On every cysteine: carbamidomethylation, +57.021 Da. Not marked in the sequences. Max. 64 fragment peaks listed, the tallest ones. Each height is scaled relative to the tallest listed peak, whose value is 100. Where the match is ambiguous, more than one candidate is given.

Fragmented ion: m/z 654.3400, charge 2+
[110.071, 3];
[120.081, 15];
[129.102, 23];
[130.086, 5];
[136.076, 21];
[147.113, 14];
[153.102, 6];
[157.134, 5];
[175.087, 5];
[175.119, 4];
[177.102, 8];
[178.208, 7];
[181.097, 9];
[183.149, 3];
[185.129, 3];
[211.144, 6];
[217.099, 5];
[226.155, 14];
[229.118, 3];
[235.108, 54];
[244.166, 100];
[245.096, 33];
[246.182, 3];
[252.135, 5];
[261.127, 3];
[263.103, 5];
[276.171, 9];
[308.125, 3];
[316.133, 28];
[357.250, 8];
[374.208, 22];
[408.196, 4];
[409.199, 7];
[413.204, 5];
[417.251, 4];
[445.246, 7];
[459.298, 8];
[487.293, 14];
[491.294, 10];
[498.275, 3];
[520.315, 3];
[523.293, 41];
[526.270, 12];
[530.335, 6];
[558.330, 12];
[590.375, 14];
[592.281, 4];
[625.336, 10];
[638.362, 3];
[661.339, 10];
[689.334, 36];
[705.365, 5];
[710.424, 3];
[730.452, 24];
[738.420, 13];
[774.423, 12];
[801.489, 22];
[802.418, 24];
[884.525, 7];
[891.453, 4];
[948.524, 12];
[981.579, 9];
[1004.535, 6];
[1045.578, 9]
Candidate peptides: {"DFPM(ox)APLYIPK": "very strong, 99%"}
Molecular formula: C63H94N12O16S | Calculated monoisotopic mass: 1306.6631 Da | Precursor mass error: +1.8 ppm | Measured neutral mass: 1306.665 Da
Ions assigned: 244.166 = y(2) | 235.108 = a(2) | 523.293 = y(9)++ | 689.334 = int. PM(ox)APLY | 245.096 = b(2)-H2O | 316.133 = int. PM(ox)A | 730.452 = y(6) | 129.102 = y(1)-H2O | 801.489 = y(7) | 374.208 = int. PLY | 136.076 = Imm-Y | 120.081 = Imm-F | 487.293 = int. PLYI | 147.113 = y(1) | 226.155 = y(2)-H2O | 526.270 = int. PM(ox)APL | 948.524 = y(8) | 491.294 = y(9)-CH4SO++ | 1045.578 = y(9) | 981.579 = y(9)-CH4SO | 357.250 = y(3) | 445.246 = int. APLY | 884.525 = y(8)-CH4SO | 211.144 = int. PL | 130.086 = y(1)-NH3 | 263.103 = b(2) | 520.315 = y(4) | 183.149 = int. PL-CO

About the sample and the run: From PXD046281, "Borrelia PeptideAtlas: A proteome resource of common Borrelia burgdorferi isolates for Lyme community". The specimen is from Borreliella burgdorferi. Conditions of this sample: run type: fraction series; strain: B31-5A4; extract: total proteome, high pH reversed-phase fractionation; fraction: fraction 10.